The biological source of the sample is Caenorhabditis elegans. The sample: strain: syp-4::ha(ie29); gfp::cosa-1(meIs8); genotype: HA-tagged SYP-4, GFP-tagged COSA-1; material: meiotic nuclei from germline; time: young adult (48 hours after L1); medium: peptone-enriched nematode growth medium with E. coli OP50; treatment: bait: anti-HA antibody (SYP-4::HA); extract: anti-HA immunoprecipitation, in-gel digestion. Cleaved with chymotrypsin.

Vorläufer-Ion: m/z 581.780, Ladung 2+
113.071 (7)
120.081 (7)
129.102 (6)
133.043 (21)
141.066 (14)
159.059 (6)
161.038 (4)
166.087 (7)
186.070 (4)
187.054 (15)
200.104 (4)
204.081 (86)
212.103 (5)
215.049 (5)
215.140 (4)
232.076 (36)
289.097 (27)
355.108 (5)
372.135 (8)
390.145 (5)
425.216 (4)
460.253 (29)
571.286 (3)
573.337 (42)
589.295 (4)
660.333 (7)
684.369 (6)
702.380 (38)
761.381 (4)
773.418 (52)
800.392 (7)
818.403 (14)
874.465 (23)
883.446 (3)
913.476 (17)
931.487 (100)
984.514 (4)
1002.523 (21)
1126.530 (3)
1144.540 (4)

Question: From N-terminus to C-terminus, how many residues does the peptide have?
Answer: Its length is 11 residues.

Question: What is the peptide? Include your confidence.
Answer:
1. C(+57.02)AGTAELGRDL - near certain

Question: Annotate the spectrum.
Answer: y9 931.487, a2 204.081, y7 773.418, y5 573.337, y6 702.380, b2 232.076, y4 460.253, b3 289.097, y8 874.465, a1 133.043, y10 1002.523, y9-H2O 913.476, b4-H2O 372.135, y6-H2O 684.369, b4 390.145, y10-H2O 984.514

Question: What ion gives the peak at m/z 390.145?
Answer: At m/z 390.145 the ion is b4, which denotes the first 4 residues (CAGT), charge 1+.

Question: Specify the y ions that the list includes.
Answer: y4, y5, y6, y7, y8, y9 and y10.

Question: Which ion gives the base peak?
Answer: The annotation at m/z 931.487 is y9, which stands for the last 9 residues (GTAELGRDL), charge 1+.